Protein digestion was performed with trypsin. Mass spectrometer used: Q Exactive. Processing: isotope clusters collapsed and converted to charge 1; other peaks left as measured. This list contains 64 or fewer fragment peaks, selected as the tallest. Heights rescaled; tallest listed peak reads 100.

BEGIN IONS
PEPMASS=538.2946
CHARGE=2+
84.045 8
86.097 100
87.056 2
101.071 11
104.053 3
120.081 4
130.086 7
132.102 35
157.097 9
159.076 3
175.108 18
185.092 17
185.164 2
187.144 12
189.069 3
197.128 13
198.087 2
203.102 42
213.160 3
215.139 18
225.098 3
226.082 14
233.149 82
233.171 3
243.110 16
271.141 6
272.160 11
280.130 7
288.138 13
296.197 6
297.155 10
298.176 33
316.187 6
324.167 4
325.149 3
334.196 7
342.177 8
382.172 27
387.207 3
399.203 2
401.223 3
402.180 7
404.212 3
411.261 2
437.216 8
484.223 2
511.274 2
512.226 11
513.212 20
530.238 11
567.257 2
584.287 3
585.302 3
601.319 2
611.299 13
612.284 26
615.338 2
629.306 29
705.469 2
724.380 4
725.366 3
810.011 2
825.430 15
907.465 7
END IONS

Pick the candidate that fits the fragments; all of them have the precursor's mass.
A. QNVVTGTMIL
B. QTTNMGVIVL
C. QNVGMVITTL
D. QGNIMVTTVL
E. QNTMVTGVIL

Answer: C

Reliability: high
Peak identities:
| m/z | ion |
|---|---|
| 84.045 | imm(Q-NH3) |
| 86.097 | imm(L/I) |
| 87.056 | imm(N) |
| 101.071 | a(1) |
| 104.053 | imm(M) |
| 132.102 | y(1) |
| 157.097 | int VG |
| 175.108 | int TT-CO |
| 185.092 | int TT-H2O |
| 185.164 | int VI-CO |
| 189.069 | int GM |
| 203.102 | int TT |
| 213.160 | int VI |
| 215.139 | y(2)-H2O |
| 225.098 | b(2)-H2O |
| 226.082 | b(2)-NH3 |
| 233.149 | y(2) |
| 243.110 | b(2) |
| 271.141 | int NVG |
| 288.138 | int VGM |
| 316.187 | y(3)-H2O |
| 324.167 | b(3)-H2O |
| 325.149 | b(3)-NH3 |
| 334.196 | y(3) |
| 342.177 | b(3) |
| 382.172 | b(4)-NH3 |
| 387.207 | int VGMV |
| 399.203 | b(4) |
| 401.223 | int GMVI |
| 402.180 | int NVGM |
| 512.226 | b(5)-H2O |
| 513.212 | b(5)-NH3 |
| 530.238 | b(5) |
| 611.299 | b(6)-H2O |
| 612.284 | b(6)-NH3 |
| 629.306 | b(6) |
| 724.380 | b(7)-H2O |
| 725.366 | b(7)-NH3 |
| 825.430 | b(8)-H2O |